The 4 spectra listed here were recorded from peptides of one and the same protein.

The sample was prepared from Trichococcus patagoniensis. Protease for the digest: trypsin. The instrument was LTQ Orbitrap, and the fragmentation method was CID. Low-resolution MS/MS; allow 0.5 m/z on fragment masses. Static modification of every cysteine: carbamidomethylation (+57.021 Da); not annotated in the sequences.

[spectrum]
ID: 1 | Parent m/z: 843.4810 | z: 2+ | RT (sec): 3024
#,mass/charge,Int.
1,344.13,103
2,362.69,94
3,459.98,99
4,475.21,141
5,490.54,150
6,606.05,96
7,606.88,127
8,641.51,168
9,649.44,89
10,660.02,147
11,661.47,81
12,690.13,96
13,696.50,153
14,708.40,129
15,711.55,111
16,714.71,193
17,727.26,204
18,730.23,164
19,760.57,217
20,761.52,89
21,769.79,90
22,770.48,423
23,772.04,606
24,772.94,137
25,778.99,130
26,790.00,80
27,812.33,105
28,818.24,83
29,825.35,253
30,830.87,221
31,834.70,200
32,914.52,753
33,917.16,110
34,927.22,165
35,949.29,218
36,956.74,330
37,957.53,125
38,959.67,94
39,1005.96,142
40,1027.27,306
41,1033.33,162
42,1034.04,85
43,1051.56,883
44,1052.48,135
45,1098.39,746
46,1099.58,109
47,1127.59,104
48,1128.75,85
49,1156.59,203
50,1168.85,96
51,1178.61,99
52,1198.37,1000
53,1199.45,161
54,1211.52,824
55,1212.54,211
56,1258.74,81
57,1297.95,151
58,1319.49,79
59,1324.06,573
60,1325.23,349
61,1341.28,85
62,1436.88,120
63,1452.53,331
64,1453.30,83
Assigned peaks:
344.13 → y3-H2O
459.98 → a5
475.21 → y4
649.44 → y12^2
730.23 → y7
770.48 → b15^2
772.04 → b7
772.94 → b7 isotope
825.35 → y8-H2O or b8-H2O
914.52 → y9
1027.27 → b10
1051.56 → y10
1052.48 → y10 isotope
1098.39 → b11
1099.58 → b11 isotope
1198.37 → y11
1199.45 → y11 isotope
1211.52 → b12
1212.54 → b12 isotope
1452.53 → b14
Proposed peptide: MGAEVFHALAAILKSK (confidence 99%)

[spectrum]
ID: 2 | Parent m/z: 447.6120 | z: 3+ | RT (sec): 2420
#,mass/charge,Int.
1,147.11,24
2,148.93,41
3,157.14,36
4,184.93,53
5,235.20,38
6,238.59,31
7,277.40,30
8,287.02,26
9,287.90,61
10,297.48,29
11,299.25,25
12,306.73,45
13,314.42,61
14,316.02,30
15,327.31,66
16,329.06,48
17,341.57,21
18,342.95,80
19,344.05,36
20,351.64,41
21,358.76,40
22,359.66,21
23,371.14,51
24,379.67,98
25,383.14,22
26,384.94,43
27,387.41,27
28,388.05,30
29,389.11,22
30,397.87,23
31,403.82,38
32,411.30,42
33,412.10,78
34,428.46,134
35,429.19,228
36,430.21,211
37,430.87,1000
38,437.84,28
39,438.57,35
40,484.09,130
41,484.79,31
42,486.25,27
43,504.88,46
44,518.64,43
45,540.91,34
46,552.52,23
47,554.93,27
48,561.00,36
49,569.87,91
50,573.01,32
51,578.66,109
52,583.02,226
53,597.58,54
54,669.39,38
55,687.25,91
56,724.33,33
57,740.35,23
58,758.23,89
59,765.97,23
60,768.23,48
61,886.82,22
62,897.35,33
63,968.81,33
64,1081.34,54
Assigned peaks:
184.93 → b2
379.67 → y7^2
428.46 → b9^2
429.19 → y8^2
484.09 → b5
486.25 → y4
569.87 → y11-H2O^2
578.66 → y11^2
583.02 → b6
687.25 → y6
758.23 → y7
768.23 → b8
1081.34 → b11
Proposed peptide: AIELGVANSILIK (confidence 99%)

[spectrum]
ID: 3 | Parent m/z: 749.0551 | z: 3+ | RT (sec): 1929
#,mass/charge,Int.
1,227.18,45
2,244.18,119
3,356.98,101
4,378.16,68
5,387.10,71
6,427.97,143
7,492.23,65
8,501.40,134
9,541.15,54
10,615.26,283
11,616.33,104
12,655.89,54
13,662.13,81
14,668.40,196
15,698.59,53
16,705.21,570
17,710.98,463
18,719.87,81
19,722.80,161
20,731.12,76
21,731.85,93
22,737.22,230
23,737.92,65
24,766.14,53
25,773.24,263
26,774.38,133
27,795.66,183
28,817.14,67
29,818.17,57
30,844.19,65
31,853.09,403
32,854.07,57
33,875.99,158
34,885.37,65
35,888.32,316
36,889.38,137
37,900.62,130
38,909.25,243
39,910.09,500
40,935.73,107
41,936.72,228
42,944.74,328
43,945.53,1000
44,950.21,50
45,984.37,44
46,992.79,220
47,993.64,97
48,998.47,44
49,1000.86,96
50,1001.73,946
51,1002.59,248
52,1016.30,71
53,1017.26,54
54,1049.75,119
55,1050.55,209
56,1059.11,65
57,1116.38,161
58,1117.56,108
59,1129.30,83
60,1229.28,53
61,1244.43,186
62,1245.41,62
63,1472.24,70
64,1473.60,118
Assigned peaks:
356.98 → b3
427.97 → b4
501.40 → y9^2
541.15 → b5
615.26 → y5 or y11^2
710.98 → y19^3
722.80 → y13-NH3^2 or y13-H2O^2
731.85 → y13^2
737.22 → b13^2
773.24 → y7
774.38 → y7 isotope
795.66 → y14^2
853.09 → y15^2
885.37 → b8
888.32 → y8
889.38 → y8 isotope
909.25 → y16^2
944.74 → y17^2
984.37 → y9-NH3
998.47 → b9-H2O
1001.73 → y18^2
1016.30 → b9
1017.26 → b9 isotope
1049.75 → b19^2
1116.38 → y10
1117.56 → y10 isotope
1129.30 → b10
1244.43 → b11
1245.41 → b11 isotope
Proposed peptide: DQLAIDKTMIDLDGTPNKEK (confidence 99%)

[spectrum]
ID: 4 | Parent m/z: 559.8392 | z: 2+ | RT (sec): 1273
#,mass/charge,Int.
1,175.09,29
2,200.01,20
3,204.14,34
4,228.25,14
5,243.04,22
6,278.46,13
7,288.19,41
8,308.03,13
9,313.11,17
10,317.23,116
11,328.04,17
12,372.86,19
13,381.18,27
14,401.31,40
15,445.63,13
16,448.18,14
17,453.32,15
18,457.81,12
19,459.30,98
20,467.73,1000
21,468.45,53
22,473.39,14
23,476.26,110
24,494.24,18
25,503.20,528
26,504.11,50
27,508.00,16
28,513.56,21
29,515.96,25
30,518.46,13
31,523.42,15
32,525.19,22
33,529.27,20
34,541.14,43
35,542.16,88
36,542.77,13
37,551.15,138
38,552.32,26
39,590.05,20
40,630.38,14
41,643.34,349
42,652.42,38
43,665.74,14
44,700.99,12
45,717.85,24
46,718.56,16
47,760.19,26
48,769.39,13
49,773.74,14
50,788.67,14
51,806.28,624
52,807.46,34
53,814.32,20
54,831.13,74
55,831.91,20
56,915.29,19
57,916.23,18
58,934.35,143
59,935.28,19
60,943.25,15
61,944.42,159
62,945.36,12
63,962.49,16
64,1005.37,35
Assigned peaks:
175.09 → y1
288.19 → y2
401.31 → y3
459.30 → b4-NH3
467.73 → y7^2
476.26 → b4
503.20 → y8^2
590.05 → b5
643.34 → y5
806.28 → y6
807.46 → y6 isotope
814.32 → b7-NH3
934.35 → y7
935.28 → y7 isotope
944.42 → b8
945.36 → b8 isotope
1005.37 → y8
Proposed peptide: IAKYNQLLR (confidence 99%)

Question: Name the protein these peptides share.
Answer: Enolase (eno, A0A2T5IN80).

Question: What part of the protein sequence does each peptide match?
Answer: DQLAIDKTMIDLDGTPNKEK (86-105), MGAEVFHALAAILKSK (181-196), AIELGVANSILIK (328-340), IAKYNQLLR (401-409).

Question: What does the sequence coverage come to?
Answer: In residues: 58 of 432, or 13%.